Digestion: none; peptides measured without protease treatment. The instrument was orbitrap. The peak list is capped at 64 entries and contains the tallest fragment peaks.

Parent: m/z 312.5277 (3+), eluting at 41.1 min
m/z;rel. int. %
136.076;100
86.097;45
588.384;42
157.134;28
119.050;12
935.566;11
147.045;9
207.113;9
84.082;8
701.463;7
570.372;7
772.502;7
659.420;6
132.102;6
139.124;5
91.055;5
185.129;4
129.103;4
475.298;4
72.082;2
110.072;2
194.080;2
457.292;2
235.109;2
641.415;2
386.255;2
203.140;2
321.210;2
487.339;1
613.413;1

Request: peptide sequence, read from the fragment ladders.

The precursor has m/z 312.5277 and charge 3+, which gives a neutral mass of 934.561 Da.

y series, read from the C-terminus, beginning at water plus a proton (19.018):
y1 132.102: +113.084 = L/I
y2 203.140: +71.038 = A
y4 487.339: +284.199 = possibly K + R (order not shown)
y5 588.384: +101.045 = T
y6 701.463: +113.079 = L/I
y7 772.502: +71.039 = A
Subtract the last y ion from the whole peptide (MH+): 163.07 = Y

Result: YALT[284.199 Da]AL, incomplete where a mass is shown. Leu and Ile weigh the same, so both are written L.

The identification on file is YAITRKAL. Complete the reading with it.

284.199 = RK (calculated 284.196)
Total: 934.560 Da calculated, 934.561 Da from the precursor.

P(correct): 0.99
Fragment matches:
m/z 84.082: K-NH3 immonium
m/z 86.097: L/I immonium
m/z 132.102: y1
m/z 136.076: Y immonium
m/z 185.129: y2-H2O
m/z 203.140: y2
m/z 207.113: a2
m/z 235.109: b2
m/z 386.255: int. TRK
m/z 457.292: int. TRKA
m/z 487.339: y4
m/z 570.372: y5-H2O
m/z 588.384: y5
m/z 701.463: y6
m/z 772.502: y7
m/z 935.566: p